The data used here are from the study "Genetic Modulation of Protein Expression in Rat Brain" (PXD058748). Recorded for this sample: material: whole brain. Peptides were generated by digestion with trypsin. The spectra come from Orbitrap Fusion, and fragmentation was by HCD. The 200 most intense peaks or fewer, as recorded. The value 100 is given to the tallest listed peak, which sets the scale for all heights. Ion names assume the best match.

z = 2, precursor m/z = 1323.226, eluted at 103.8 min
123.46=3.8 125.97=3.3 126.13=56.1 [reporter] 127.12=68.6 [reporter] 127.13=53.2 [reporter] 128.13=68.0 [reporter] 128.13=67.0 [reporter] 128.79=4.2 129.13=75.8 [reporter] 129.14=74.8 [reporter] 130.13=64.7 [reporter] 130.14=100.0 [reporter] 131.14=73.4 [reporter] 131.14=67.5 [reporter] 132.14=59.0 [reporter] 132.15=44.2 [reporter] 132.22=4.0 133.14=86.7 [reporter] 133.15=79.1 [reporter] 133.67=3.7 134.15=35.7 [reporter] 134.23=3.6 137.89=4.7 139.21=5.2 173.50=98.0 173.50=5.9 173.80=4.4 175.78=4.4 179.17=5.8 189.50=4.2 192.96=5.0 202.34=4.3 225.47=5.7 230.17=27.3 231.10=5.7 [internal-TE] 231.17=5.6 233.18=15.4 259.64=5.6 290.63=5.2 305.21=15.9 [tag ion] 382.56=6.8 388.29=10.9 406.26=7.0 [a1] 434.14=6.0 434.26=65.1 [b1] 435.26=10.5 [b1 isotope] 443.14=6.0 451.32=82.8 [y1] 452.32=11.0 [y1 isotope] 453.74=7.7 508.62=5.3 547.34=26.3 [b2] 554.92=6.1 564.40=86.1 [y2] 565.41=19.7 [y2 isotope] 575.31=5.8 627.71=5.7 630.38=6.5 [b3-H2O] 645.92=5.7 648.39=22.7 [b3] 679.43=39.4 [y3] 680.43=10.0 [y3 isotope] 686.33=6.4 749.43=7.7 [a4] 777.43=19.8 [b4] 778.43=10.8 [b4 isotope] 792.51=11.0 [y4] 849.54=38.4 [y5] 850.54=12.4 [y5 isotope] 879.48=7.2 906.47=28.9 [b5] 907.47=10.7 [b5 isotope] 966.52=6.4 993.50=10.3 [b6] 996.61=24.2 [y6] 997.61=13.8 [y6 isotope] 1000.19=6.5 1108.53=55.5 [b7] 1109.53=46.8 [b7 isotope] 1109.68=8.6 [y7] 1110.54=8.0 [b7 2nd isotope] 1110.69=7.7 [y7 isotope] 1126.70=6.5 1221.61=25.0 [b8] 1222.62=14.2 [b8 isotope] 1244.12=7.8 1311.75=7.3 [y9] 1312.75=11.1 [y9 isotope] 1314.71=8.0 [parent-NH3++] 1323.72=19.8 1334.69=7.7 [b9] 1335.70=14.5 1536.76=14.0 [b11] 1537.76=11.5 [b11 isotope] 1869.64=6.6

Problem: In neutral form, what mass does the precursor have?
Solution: 2644.437 Da, i.e. (m/z − 1.00728) × 2.

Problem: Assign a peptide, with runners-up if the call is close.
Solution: [TMTpro]-ELTEESDLLSDIFGLDLK[TMTpro] 0.99

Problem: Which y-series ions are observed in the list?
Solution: y1, y2, y3, y4, y5, y6, y7 and y9.

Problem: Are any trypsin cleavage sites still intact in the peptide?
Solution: None were missed.